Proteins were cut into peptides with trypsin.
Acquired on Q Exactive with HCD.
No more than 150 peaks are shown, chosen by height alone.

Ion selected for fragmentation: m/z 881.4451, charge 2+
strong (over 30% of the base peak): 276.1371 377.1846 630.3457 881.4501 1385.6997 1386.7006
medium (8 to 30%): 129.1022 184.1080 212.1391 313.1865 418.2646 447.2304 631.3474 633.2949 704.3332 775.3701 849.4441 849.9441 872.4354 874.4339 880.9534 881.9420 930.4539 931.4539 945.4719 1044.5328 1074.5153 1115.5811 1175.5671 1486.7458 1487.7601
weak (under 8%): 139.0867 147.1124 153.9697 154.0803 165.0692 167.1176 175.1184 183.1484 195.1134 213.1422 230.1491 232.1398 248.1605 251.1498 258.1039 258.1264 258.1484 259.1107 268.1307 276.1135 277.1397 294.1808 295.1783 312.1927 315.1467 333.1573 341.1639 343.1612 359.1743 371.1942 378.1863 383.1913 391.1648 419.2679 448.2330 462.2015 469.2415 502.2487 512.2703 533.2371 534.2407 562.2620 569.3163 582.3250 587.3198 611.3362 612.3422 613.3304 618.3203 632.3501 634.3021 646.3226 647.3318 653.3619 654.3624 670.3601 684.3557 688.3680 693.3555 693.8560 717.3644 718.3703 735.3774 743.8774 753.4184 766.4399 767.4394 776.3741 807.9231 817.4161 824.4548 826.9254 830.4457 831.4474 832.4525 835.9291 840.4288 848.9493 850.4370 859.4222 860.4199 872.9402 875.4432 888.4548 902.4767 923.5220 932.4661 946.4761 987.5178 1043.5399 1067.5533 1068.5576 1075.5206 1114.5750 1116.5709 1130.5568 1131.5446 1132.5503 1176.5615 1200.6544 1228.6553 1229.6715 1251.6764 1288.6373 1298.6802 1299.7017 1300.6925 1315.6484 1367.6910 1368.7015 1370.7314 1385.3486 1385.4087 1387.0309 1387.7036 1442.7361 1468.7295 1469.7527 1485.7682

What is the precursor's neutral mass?
1760.876 Da, where the mass equals 2 times (m/z − 1.00728).

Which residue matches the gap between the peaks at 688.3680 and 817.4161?
The distance between the peaks is 129.0481, which fits the residue mass of glutamate (E), 129.0426.

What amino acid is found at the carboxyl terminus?
Arginine [R].

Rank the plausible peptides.
  M[Oxidation]KTPLTEAVAAADSQGR (near certain, 99%)

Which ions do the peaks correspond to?
- y1, 175.12
- b2-CH4SO, 212.14
- b2-CH4SO 13C, 213.14
- int KT, 230.15
- y2, 232.14
- b2-H2O, 258.13
- b2-NH3, 259.11
- b2, 276.14
- b2 13C, 277.14
- int TPL-H2O, 294.18
- int TPL, 312.19
- b3-CH4SO, 313.19
- b3-H2O, 359.17
- int EAVA, 371.19
- b3, 377.18
- b3 13C, 378.19
- y4, 447.23
- y4 13C, 448.23
- int PLTEA, 512.27
- y5, 562.26
- b5-H2O, 569.32
- b5, 587.32
- int PLTEAV, 611.34
- y6, 633.29
- y6 13C, 634.30
- b6-H2O, 670.36
- y14-H2O(2+), 684.36
- b6, 688.37
- y14(2+), 693.36
- y14(2+) 13C, 693.86
- y7, 704.33
- y15(2+), 743.88
- y8, 775.37
- y8 13C, 776.37
- y16(2+), 807.92
- b7, 817.42
- b8-CH4SO, 824.45
- p-CH4SO(2+), 849.44
- p-CH4SO(2+) 13C, 849.94
- p-H2O(2+), 872.44
- p-H2O(2+) 13C, 872.94
- y9, 874.43
- y9 13C, 875.44
- b8, 888.45
- b9-CH4SO, 923.52
- y10, 945.47
- y10 13C, 946.48
- b9, 987.52
- y11, 1074.52
- y11 13C, 1075.52
- y12, 1175.57
- y12 13C, 1176.56
- y13, 1288.64
- b13, 1315.65
- y14-H2O, 1367.69
- y14, 1385.70
- y14 13C, 1386.70
- y14 13C2, 1387.70
- y15-H2O, 1468.73
- y15, 1486.75
- y15 13C, 1487.76

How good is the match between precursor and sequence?
With a calculated m/z of 881.4436, the error comes to +1.7 ppm.

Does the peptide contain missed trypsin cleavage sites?
n = 1; after K2.

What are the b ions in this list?
b2, b3, b5, b6, b7, b8, b9 and b13.

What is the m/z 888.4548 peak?
You are looking at b8 at m/z 888.4548, which corresponds to the first 8 residues (MKTPLTEA), charge 1+.